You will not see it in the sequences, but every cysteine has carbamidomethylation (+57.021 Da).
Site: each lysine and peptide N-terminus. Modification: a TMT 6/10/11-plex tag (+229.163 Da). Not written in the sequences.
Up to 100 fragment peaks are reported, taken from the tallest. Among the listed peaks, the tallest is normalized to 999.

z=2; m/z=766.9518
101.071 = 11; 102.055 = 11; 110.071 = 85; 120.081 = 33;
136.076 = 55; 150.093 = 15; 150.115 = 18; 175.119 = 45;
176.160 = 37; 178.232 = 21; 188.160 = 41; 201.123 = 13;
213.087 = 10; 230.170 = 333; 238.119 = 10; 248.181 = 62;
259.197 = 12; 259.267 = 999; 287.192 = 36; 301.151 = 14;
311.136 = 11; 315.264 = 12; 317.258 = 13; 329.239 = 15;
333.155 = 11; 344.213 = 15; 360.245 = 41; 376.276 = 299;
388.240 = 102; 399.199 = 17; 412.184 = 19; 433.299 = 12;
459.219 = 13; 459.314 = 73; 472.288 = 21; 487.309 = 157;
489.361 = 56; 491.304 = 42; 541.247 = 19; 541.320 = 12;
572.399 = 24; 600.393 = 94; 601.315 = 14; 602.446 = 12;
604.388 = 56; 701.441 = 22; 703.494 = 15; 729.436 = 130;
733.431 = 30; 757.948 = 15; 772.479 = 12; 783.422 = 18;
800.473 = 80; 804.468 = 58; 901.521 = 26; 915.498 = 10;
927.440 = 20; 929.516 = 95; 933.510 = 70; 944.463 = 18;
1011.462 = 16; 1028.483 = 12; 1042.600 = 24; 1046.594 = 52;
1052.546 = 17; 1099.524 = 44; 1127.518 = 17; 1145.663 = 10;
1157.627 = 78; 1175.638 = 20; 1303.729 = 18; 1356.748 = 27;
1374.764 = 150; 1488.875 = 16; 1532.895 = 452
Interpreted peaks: 376.276 [y_1]; 491.304 [y_2]; 604.388 [y_3]; 733.431 [y_4]; 804.468 [y_5]; 933.510 [y_6]; 1046.594 [y_7]; 1145.663 [y_8]; 287.192 [b_1]; 388.240 [b_2]; 487.309 [b_3]; 600.393 [b_4]; 729.436 [b_5]; 800.473 [b_6]; 929.516 [b_7]; 1042.600 [b_8]; 1157.627 [b_9]; 915.498 [y_6-H2O]; 259.197 [a_1]; 360.245 [a_2]; 459.314 [a_3]; 572.399 [a_4]; 701.441 [a_5]; 772.479 [a_6]; 901.521 [a_7]; 757.948 [precursor-H2O²⁺]; 1532.895 [precursor]; 102.055 [immonium E]; 230.170 [intact tag]
First choice: GTVIEAELDK
Confidence: confident, 99%
Modified residues: only the fixed ones
Backbone bonds with an ion: 9 of 9
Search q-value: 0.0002
Source protein: Translation initiation factor IF-2 (infB, P17889)
Organism: Bacillus subtilis
Neutral mass: 1531.889 Da

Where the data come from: Biological source: Bacillus subtilis PY79. Experimental condition: strain: PY79; material: mature spores; extract: high pH reversed-phase peptide fraction; fraction: 2. Proteolytic enzyme: trypsin. Run on Orbitrap Fusion.